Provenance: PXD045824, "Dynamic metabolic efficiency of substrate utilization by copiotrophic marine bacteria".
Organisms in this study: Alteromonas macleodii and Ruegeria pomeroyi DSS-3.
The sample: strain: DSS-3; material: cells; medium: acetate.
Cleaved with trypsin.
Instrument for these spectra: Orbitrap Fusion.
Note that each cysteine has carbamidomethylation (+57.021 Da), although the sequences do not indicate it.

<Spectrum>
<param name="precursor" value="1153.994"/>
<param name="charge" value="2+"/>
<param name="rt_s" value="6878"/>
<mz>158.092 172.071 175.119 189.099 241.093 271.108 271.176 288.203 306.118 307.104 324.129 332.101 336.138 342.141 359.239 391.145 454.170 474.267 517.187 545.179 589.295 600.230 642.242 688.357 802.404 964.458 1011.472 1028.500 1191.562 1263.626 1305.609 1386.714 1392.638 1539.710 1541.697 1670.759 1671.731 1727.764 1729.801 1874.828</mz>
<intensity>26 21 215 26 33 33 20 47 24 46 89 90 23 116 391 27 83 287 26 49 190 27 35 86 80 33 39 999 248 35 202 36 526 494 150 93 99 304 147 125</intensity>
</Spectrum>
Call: GNCTFGMFSNYPENVDDALR
Reliability: very strong, 99%
Mods: only the fixed ones | Chemical formula: C98H143N27O34S2 | Monoisotopic mass: 2305.9732 Da | Share of listed intensity explained: 80% | Bonds covered: 17 of 19 | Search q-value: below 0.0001 | Protein match: ATPase AAA-type core domain-containing protein (SPO3323, Q5LN89) | Protein's organism: Ruegeria pomeroyi | Measured neutral mass: 2305.973 Da
Assignments:
y9	1028.500
y12	1392.638
y13	1539.710
y3	359.239
y15	1727.764
y4	474.267
y10	1191.562
y1	175.119
y11	1305.609
y5	589.295
y16	1874.828
y14	1670.759
b3	332.101
y6	688.357
y7	802.404
y2	288.203
y9-NH3	1011.472
y1-NH3	158.092
internal FGM	336.138
b2	172.071
y2-NH3	271.176